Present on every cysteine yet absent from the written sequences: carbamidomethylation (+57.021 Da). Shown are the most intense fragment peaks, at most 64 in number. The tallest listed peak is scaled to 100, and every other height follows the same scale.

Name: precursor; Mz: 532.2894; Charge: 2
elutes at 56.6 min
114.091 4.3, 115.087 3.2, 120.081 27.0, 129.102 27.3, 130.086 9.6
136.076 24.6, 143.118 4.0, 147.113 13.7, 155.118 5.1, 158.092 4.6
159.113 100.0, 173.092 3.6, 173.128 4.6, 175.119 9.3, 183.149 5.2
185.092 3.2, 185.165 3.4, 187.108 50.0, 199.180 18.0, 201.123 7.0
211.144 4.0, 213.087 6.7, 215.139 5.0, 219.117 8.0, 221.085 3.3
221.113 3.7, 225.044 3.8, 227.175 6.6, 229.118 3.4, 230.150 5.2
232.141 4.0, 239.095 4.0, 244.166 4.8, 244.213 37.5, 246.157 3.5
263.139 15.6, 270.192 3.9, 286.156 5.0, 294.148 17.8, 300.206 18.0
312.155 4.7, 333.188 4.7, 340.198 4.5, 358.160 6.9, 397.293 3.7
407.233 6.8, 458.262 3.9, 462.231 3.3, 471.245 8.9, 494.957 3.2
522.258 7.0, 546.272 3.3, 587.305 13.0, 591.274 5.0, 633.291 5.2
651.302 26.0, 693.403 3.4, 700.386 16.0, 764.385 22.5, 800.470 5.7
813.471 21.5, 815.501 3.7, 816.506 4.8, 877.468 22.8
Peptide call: SVLLEDIM[Oxidation]K
Probability correct: 99%
PTMs: oxidation on M8
Formula: C46H82N10O16S
Mass error: +1.1 ppm
Cleavages seen: 7 of 8
Protein match: Protein SEY1 homolog 1 (EHI_012280, C4LTM1)
Residues: 271-279
Organism: Entamoeba histolytica
Observed mass: 1062.564 Da
Order taken from the database: S1-V2
Assignments:
114.091 4.3 unknown, 115.087 3.2 unknown, 120.081 27.0 unknown, 129.102 27.3 y1-H2O, 130.086 9.6 y1-NH3
136.076 24.6 unknown, 143.118 4.0 unknown, 147.113 13.7 y1, 155.118 5.1 unknown, 158.092 4.6 unknown
159.113 100.0 a2, 173.092 3.6 unknown, 173.128 4.6 unknown, 175.119 9.3 unknown, 183.149 5.2 unknown
185.092 3.2 unknown, 185.165 3.4 unknown, 187.108 50.0 b2, 199.180 18.0 LL-CO internal, 201.123 7.0 DI-CO internal
211.144 4.0 unknown, 213.087 6.7 unknown, 215.139 5.0 unknown, 219.117 8.0 unknown, 221.085 3.3 unknown
221.113 3.7 unknown, 225.044 3.8 unknown, 227.175 6.6 LL internal, 229.118 3.4 DI internal, 230.150 5.2 y2-CH4SO
232.141 4.0 unknown, 239.095 4.0 unknown, 244.166 4.8 unknown, 244.213 37.5 unknown, 246.157 3.5 unknown
263.139 15.6 unknown, 270.192 3.9 unknown, 286.156 5.0 unknown, 294.148 17.8 y2, 300.206 18.0 unknown
312.155 4.7 unknown, 333.188 4.7 unknown, 340.198 4.5 unknown, 358.160 6.9 LED internal, 397.293 3.7 unknown
407.233 6.8 y3, 458.262 3.9 y4-CH4SO, 462.231 3.3 unknown, 471.245 8.9 LLED internal, 494.957 3.2 unknown
522.258 7.0 y4, 546.272 3.3 unknown, 587.305 13.0 y5-CH4SO, 591.274 5.0 unknown, 633.291 5.2 y5-H2O
651.302 26.0 y5, 693.403 3.4 unknown, 700.386 16.0 y6-CH4SO, 764.385 22.5 y6, 800.470 5.7 unknown
813.471 21.5 y7-CH4SO, 815.501 3.7 unknown, 816.506 4.8 unknown, 877.468 22.8 y7

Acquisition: Source organism: Entamoeba histolytica HM-1:IMSS. Experimental condition: strain: HM-1:IMSS; material: trophozoites; genotype: HA-EhRacM overexpression; treatment: DSP crosslinking; medium: BIS medium; extract: anti-HA co-immunoprecipitation eluate. The digest was prepared with trypsin. Tandem mass spectra were obtained on Orbitrap Fusion Lumos.